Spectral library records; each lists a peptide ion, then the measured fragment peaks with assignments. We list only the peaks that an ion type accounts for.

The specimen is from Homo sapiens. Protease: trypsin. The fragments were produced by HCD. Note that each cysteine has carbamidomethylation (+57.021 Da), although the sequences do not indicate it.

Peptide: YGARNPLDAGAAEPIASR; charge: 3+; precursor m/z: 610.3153
101.071 3 = internal GA-CO; 129.066 3 = internal GA
136.076 23 = imm. Y; 175.119 6 = y_1
183.150 7 = internal PL-CO; 200.104 6 = internal AGA
201.087 8 = internal AE; 211.144 3 = internal PL
244.093 3 = internal DAG; 262.151 4 = y_2
272.166 25 = y_5²⁺; 321.654 3 = b_6-NH3²⁺
326.172 3 = internal PLD; 330.166 3 = b_6²⁺
333.188 10 = y_3; 435.218 3 = b_8-H2O²⁺
444.222 18 = b_8²⁺; 446.273 6 = y_4
479.740 8 = b_9²⁺; 499.248 3 = b_10-H2O²⁺
499.743 5 = b_10-NH3²⁺; 508.251 22 = b_10²⁺
534.764 3 = b_11-H2O²⁺; 543.325 100 = y_5
543.770 13 = b_11²⁺; 562.273 9 = b_5
579.288 5 = b_12²⁺; 654.358 4 = y_6-H2O
672.368 23 = y_6; 743.405 34 = y_7
772.412 6 = b_7; 814.442 9 = y_8
833.431 3 = y_17²⁺; 871.462 21 = y_9
887.436 20 = b_8; 942.500 9 = y_10
958.477 7 = b_9; 1015.494 11 = b_10
1057.526 16 = y_11; 1086.532 9 = b_11
1157.576 5 = b_12; 1286.603 4 = b_13
Confidence in the match: very high